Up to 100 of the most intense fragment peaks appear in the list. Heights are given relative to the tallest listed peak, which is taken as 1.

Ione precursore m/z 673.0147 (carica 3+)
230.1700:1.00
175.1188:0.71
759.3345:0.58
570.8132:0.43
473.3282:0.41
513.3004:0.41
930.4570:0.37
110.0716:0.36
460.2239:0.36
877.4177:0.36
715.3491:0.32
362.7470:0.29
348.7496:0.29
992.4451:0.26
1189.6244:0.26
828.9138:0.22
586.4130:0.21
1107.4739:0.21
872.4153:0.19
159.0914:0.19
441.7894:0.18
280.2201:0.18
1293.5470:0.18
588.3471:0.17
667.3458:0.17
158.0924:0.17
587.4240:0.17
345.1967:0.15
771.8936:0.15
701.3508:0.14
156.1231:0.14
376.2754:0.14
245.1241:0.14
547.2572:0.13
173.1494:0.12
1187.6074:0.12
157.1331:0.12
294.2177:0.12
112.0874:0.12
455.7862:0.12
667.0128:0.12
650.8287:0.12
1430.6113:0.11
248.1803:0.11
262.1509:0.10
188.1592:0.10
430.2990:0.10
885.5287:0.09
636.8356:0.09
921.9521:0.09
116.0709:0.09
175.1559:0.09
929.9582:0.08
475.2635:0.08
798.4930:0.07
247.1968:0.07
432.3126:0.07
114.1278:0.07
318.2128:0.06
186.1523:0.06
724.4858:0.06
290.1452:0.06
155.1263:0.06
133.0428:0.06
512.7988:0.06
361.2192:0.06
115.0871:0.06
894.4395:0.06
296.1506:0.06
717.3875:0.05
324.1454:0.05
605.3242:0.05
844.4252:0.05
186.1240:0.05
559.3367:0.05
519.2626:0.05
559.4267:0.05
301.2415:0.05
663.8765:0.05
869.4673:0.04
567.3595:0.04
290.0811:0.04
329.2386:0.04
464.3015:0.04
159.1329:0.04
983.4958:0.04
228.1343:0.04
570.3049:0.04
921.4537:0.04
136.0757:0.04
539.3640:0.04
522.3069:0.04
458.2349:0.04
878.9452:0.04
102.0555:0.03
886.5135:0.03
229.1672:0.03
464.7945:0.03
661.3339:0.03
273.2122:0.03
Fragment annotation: 175.1188 -> y1 | 262.1509 -> y2 | 361.2192 -> y3 | 475.2635 -> y4 | 588.3471 -> y5 | 717.3875 -> y6 | 877.4177 -> y7 | 992.4451 -> y8 | 1107.4739 -> y9 | 1293.5470 -> y10 | 1430.6113 -> y11 | 587.4240 -> b1 | 294.2177 -> b1²⁺ | 724.4858 -> b2 | 362.7470 -> b2²⁺ | 455.7862 -> b3²⁺ | 513.3004 -> b4²⁺ | 570.8132 -> b5²⁺ | 650.8287 -> b6²⁺ | 715.3491 -> b7²⁺ | 771.8936 -> b8²⁺ | 828.9138 -> b9²⁺ | 158.0924 -> y1-NH3 | 245.1241 -> y2-NH3 | 458.2349 -> y4-NH3 | 667.0128 -> prec-H2O³⁺ | 667.3458 -> prec-NH3³⁺ | 228.1343 -> int(LN) | 290.0811 -> int(C(cam)E) | 296.1506 -> int(HW-CO) | 324.1454 -> int(HW) | 102.0555 -> imm E | 110.0716 -> imm H | 112.0874 -> imm R-NH3 | 133.0428 -> imm C(cam) | 159.0914 -> imm W | 230.1700 -> intact tag
Candidate sequences:
- (tmt)-K(tmt)HWDDC(cam)ELNVSR	99%
Modifications: a TMT 6/10/11-plex tag on the N-terminus, a TMT 6/10/11-plex tag on K1 and carbamidomethylation on C6; Calculated mass: 2016.0253 Da; Share of listed intensity explained: 52%; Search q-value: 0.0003; Neutral mass: 2016.022 Da; Order not shown by the fragments: none
Probably mixed in: (tmt)-DDSPDLPK(tmt)/2 at m/z 672.87, with 376.2754 -> y1 | 460.2239 -> b2 | 473.3282 -> y2 | 547.2572 -> b3 | 586.4130 -> y3 | 759.3345 -> b5 | 798.4930 -> y5 | 872.4153 -> b6 | 885.5287 -> y6

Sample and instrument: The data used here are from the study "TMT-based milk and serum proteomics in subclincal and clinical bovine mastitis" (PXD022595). Source organism: Bos taurus. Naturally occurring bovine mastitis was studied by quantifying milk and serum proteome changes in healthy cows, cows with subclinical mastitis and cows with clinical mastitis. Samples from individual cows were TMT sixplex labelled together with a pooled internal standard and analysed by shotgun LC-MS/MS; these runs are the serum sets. Sample details: material: serum. Digested with trypsin. Analysis was carried out on Q Exactive.